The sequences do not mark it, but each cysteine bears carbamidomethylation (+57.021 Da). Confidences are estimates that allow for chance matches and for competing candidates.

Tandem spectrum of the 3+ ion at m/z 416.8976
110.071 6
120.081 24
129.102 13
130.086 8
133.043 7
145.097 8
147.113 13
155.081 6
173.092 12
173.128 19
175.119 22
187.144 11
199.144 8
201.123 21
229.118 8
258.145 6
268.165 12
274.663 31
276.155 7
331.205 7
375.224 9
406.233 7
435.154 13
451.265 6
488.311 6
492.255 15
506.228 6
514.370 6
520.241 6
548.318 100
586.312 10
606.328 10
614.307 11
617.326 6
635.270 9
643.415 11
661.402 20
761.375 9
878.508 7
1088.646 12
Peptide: CSRPLFIVEK (prob. 0.99)
Modified residues: only the fixed ones
Elemental formula: C56H93N15O15S
Share of listed intensity explained: 26%
Cleavages seen: 6 of 9
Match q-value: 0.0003
Order not fixed by the main ion series: S2-L5
Peak annotations:
y1+ +K: 147.11
y2+ +E: 276.16
y3+ +V: 375.22
y4+ +I: 488.31
y9+: 1088.65
b5+: 614.31
b6+ +F: 761.38
y1-H2O+: 129.10
y1-NH3+: 130.09
y2-H2O+: 258.15
a1+: 133.04
a5+: 586.31
imm F: 120.08

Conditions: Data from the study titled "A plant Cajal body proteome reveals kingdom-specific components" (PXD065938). The sample was taken from Nicotiana benthamiana. Conditions of this sample: material: leaf nuclear fractions and isolated Cajal bodies; extract: fluorescence-activated sorted nuclei and particles, crosslink reversed; method: label-free, Orbitrap Exploris 480, top20 HCD; pooled peak list. Proteolysis: trypsin. Fragment m/z values are singly charged equivalents where a charge could be assigned, and as recorded otherwise.